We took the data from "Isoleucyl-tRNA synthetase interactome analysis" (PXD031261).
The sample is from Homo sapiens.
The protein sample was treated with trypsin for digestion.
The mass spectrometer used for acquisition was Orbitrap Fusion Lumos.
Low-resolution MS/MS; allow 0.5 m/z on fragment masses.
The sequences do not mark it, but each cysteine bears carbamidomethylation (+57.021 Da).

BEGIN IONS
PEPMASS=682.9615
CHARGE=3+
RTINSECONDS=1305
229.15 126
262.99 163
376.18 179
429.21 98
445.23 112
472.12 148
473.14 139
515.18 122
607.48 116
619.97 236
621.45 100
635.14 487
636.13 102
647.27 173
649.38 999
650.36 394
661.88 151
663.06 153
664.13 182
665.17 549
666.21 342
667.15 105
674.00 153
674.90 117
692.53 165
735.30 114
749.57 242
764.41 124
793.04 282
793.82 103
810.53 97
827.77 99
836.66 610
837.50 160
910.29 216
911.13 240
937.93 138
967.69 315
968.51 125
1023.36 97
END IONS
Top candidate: IDM(+15.99)SSNN(+0.98)GCMRDPTLYR [55%]
Measured neutral mass: 2045.863 Da
Peak assignments:
- 649.38: y5
- 764.41: y6
- 635.14: y10 2+
- 692.53: y11 2+
- 749.57: y12 2+
- 793.04: y13 2+
- 836.66: y14 2+
- 910.29: y15 2+
- 967.69: y16 2+
- 229.15: b2
- 376.18: b3
- 664.13: b6
- 445.23: b4-H2O
- 647.27: b6-NH3
- 650.36: y5 iso1